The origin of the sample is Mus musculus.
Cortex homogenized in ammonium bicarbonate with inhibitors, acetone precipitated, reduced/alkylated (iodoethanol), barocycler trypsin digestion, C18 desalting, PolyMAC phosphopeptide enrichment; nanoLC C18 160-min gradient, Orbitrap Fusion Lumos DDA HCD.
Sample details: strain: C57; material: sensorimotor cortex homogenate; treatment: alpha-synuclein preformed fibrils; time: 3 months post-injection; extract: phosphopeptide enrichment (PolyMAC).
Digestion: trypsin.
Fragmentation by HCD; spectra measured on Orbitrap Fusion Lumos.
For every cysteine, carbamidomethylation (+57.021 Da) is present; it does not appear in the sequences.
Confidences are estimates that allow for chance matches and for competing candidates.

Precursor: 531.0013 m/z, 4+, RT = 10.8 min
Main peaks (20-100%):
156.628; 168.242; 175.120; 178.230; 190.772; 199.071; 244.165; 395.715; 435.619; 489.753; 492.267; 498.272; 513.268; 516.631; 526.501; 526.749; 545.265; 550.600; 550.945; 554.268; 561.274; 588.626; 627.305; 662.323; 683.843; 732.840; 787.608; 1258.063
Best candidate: QDDLGKGGNEESTKTGNAGSR, 90%
PTMs: none
Chemical formula: C82H137N29O37
Calculated monoisotopic mass: 2119.9730 Da
Error: +1.4 ppm
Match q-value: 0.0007
Source protein: Superoxide dismutase [Cu-Zn] (Sod1, P08228)
Protein positions: 124-144
Residues the ladder does not order: Q1-L4, G5-K6, G7-E11, S12-T13, G16-S20
Peak annotations:
m/z 175.120: y1
m/z 561.274: y6
m/z 662.323: y7
m/z 395.715: y8++
m/z 489.753: y10++
m/z 732.840: y15++
m/z 550.600: y17+++
m/z 545.265: y11-H2O++
m/z 526.501: parent-H2O++++
m/z 526.749: parent-NH3++++